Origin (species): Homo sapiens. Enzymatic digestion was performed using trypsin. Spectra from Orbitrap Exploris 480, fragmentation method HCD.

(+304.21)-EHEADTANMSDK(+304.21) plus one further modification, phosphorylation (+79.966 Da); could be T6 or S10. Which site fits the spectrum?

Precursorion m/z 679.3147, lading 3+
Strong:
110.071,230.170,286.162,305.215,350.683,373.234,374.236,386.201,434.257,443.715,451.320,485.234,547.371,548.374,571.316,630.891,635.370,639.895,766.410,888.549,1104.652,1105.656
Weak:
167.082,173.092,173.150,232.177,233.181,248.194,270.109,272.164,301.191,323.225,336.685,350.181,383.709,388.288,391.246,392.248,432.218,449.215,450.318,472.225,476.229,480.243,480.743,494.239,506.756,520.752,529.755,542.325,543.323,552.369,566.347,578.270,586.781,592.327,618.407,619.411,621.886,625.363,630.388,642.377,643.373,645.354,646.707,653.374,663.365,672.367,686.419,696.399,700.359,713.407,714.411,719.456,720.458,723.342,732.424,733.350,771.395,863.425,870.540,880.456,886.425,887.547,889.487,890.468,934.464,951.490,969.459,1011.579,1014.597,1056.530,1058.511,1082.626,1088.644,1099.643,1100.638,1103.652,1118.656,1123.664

Placement on S10 fits b6++ at 494.239, b7++ at 529.755 and y3 at 733.350; placement on T6 does not. Site assignment: S10 ((+304.21)-EHEADTANMS(+79.97)DK(+304.21)).

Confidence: near certain
Ion assignments:
443.72 → b5++
485.23 → b6-H2O++
350.68 → b3++
451.32 → y1
434.26 → b1
571.32 → b2
635.37 → y3-H3PO4
286.16 → b2++
386.20 → b4++
110.07 → immonium H
305.22 → whole tag
766.41 → y4-H3PO4
566.35 → y2
700.36 → b3
494.24 → b6++
886.43 → b5
880.46 → y5-H3PO4
520.75 → b7-H2O++
771.40 → b4
543.32 → a2
529.76 → b7++
733.35 → y3
586.78 → b8++
969.46 → b6-H2O
951.49 → y6-H3PO4
672.37 → a3
578.27 → b8-NH3++
1058.51 → b7
383.71 → y4-H3PO4++
173.09 → internal TA